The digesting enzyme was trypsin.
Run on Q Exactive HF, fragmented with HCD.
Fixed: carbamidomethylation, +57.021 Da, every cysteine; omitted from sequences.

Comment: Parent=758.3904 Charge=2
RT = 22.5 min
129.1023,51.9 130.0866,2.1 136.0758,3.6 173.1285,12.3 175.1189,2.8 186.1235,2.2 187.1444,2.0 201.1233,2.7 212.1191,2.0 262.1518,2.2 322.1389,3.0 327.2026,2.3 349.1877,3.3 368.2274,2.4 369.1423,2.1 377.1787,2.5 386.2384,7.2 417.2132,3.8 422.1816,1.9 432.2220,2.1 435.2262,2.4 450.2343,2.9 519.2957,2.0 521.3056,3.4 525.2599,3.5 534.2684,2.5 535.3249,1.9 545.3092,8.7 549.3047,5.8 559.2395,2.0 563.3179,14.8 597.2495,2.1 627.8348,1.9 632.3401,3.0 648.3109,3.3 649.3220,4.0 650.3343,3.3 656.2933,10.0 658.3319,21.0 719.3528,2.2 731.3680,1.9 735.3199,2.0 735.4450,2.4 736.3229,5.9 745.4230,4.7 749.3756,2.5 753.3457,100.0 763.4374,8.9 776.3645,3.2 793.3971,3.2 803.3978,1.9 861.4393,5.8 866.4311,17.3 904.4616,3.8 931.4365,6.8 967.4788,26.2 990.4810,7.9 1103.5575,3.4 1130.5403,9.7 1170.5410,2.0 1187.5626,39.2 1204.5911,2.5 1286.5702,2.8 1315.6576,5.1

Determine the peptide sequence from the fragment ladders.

The precursor at m/z 758.3904 with charge 2+ has a neutral mass of 1514.766 Da.

The y-ion series, read from the C-terminus, with a start of 19.018 (water plus a proton):
y1 175.1189: +156.1011 = R
y2 262.1518: +87.0329 = S
y3 422.1816: +160.0298 = C(+57.02)
y4 559.2395: +137.0579 = H
y5 656.2933: +97.0538 = P
y6 753.3457: +97.0524 = P
y7 866.4311: +113.0854 = L/I
y8 967.4788: +101.0477 = T
y9 1130.5403: +163.0615 = Y
y10 1187.5626: +57.0223 = G
y11 1315.6576: +128.0950 = K
From the last y ion to the whole peptide (MH+): 200.12 = possibly L/I + S, or T + V

b ions, from the N-terminus, starting at a proton (1.007):
b2 201.1233: +200.1160 = possibly L/I + S, or T + V
b4 386.2384: +185.1151 = possibly G + K
b5 549.3047: +163.0663 = Y
b7 763.4374: +214.1327 = possibly L/I + T

So far the sequence reads <200.1160>KGYTLPPHCSR, with masses in place of the unread parts. Any L could be I.

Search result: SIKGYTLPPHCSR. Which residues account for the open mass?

200.1160 Da is SI, whose residues add up to 200.116.
The peptide's calculated mass is 1514.766 Da.

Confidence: firm
Fragment matches:
- y6, 753.3457
- y10, 1187.5626
- y8, 967.4788
- y11²⁺, 658.3319
- y7, 866.4311
- a2, 173.1285
- y5, 656.2933
- y9, 1130.5403
- b7, 763.4374
- b4, 386.2384
- y6-NH3, 736.3229
- b5, 549.3047
- y11, 1315.6576
- b7-H2O, 745.4230
- y11-H2O²⁺, 649.3220
- Y immonium, 136.0758
- a5, 521.3056
- int(KGY), 349.1877
- b6-H2O, 632.3401
- int(GYT), 322.1389
- int(KGYT), 450.2343
- y1, 175.1189
- b2, 201.1233
- y6²⁺, 377.1787
- a7, 735.4450
- b4-H2O, 368.2274
- int(GYTL), 435.2262
- int(KG), 186.1235
- y2, 262.1518
- y10-NH3, 1170.5410
- y4, 559.2395
- y3, 422.1816